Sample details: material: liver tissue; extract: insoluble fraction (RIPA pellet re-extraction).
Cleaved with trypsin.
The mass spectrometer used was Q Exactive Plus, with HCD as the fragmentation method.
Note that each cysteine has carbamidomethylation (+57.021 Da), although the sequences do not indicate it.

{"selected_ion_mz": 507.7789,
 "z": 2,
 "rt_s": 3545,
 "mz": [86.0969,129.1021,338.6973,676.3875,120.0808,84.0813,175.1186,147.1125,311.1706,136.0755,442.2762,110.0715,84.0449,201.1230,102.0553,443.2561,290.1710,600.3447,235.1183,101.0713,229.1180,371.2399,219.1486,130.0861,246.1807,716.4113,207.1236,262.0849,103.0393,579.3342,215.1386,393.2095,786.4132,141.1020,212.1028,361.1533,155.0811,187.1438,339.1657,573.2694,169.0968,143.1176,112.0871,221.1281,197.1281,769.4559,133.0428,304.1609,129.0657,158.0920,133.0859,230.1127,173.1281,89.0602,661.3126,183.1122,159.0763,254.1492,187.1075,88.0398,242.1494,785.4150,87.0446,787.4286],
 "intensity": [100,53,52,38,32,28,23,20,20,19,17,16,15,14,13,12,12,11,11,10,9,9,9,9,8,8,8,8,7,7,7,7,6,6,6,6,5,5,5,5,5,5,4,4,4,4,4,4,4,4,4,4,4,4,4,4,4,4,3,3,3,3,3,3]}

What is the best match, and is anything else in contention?
[Gln->pyro-Glu]-QAGVPHAPVR [0.99]

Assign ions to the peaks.
ion	m/z
a1	84.0449
immonium Q	101.0713
immonium H	110.0715
immonium R-NH3	112.0871
a2	155.0811
y1-NH3	158.0920
y1	175.1186
a3	212.1028
internal-GVP	254.1492
y5++	290.1710
a4	311.1706
y6++	338.6973
b4	339.1657
y3	371.2399
y4	442.2762
y5	579.3342
y6	676.3875

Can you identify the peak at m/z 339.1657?
m/z 339.1657, ion b4, the first 4 residues (QAGV), charge 1+.